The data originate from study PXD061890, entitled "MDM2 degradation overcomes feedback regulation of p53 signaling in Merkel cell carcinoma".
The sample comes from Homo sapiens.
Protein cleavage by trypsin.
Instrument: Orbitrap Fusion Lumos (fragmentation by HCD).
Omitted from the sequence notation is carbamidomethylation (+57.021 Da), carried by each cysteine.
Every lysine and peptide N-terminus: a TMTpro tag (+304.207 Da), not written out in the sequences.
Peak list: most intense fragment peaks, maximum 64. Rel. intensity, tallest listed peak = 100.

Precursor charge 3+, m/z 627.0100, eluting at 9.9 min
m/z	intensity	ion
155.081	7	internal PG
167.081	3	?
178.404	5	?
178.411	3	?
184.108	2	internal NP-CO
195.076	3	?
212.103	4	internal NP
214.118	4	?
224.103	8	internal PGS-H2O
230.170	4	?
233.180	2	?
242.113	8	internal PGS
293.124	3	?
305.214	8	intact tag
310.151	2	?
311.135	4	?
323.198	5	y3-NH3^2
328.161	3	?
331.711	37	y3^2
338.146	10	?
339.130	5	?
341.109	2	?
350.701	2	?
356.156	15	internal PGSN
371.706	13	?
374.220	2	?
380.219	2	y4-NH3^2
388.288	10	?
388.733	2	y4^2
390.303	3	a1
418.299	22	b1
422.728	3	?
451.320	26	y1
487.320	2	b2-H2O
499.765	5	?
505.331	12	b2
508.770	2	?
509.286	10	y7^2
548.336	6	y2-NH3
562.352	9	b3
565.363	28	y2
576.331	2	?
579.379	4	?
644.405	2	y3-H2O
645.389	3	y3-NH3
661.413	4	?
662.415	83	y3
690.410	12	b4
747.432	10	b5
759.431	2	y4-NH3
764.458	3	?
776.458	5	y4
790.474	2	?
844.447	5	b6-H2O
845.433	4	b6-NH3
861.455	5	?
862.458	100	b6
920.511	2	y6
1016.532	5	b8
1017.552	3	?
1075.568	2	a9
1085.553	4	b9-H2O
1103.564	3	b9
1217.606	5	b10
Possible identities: {"LSGQGDPGSNPNK": 0.99}
Elemental formula: C67[13C]14H133N19[15N]4O27 | Precursor error: -0.6 ppm | Bond coverage: 12 of 12 | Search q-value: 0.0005 | Protein match: Heterogeneous nuclear ribonucleoprotein L (HNRNPL, P14866) | Position in protein: 290-302 | Taxon: Homo sapiens | Measured neutral mass: 1878.008 Da | Peptide ends: one end was not made by the enzyme | Residues the ladder does not order: none